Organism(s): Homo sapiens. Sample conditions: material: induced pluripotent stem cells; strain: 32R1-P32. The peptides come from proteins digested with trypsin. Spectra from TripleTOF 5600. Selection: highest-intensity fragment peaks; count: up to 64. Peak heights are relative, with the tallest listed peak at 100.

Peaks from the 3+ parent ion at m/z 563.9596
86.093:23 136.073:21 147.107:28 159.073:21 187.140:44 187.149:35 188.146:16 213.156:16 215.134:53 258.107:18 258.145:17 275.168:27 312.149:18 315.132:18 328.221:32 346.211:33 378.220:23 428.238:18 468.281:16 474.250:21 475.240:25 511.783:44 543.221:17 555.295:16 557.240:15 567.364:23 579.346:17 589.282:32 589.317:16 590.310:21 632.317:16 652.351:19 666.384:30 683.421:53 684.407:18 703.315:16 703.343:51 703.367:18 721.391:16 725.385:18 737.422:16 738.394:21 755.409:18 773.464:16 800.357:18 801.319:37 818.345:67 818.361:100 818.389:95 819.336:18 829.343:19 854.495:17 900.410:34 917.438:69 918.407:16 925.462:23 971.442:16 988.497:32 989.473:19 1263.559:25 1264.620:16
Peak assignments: y2-NH3 = 258.145 | y2 = 275.168 | b3 = 328.221 | y3 = 346.211 | y6 = 703.343 | y7-H2O = 800.357 | y7 = 818.361 | b9-H2O = 854.495 | y8-NH3 = 900.410 | y8 = 917.438 | y9-NH3 = 971.442 | y12 = 1263.559
Sequence: TLLVSTSAVDNNEAQK
Confidence: 90%
Mods: none
Theoretical neutral mass: 1688.8581 Da
Intensity explained: 26%
Species: Homo sapiens
Observed mass: 1688.857 Da